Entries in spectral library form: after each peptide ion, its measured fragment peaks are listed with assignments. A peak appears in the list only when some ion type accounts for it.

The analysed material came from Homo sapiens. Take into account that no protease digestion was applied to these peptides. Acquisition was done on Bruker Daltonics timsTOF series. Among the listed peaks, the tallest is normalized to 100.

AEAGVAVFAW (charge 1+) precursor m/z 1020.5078
272.118: 8 (b3)
329.142: 7 (b4)
389.212: 8 (internal AVFA)
410.201: 12 (b5-H2O)
423.201: 15 (y3)
428.206: 20 (b5)
471.247: 12 (a6)
499.245: 100 (b6)
522.260: 13 (y4)
580.299: 13 (b7-H2O)
598.314: 46 (b7)
745.381: 38 (b8)
816.425: 19 (b9)
Estimated confidence: confident, 99%